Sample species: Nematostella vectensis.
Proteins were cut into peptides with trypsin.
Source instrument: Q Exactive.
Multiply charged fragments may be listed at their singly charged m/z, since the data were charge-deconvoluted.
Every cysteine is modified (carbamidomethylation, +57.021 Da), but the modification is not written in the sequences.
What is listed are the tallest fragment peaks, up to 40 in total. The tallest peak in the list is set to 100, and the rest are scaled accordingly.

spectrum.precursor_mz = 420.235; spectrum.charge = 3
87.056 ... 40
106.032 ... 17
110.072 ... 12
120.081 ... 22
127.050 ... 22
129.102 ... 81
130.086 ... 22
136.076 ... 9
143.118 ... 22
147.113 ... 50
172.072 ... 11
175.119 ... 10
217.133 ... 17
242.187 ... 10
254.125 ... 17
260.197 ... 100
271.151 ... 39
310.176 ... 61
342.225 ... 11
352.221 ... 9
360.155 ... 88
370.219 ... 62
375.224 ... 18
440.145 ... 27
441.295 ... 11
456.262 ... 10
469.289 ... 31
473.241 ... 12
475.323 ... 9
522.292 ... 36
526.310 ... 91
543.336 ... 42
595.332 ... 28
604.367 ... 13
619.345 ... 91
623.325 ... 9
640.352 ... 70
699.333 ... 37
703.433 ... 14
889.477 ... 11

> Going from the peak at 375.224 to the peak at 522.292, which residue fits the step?
Subtraction gives 147.068, which matches the residue mass of phenylalanine (F) (147.068).

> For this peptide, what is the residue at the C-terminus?
That is lysine (K).

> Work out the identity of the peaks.
87.06	a1
120.08	F immonium
129.10	y1-H2O
130.09	y1-NH3
147.11	y1
172.07	internal GN
242.19	y2-H2O
254.13	b2-NH3
260.20	y2
271.15	b2
310.18	y5 2+
342.23	a3
360.16	internal PFD
370.22	b3
375.22	y3
441.30	a4
469.29	b4
473.24	internal PFDL
522.29	y4
526.31	b5
619.35	y5
623.33	b6-NH3
640.35	b6
889.48	y8

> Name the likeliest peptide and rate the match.
NRVVGNPFDLK
Chance of being right: 99%

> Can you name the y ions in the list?
y1, y2, y3, y4, y5 and y8.

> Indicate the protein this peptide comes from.
Aldehyde dehydrogenase domain-containing protein (NEMVEDRAFT_v1g179476, A7RLS5), residues 351 to 361.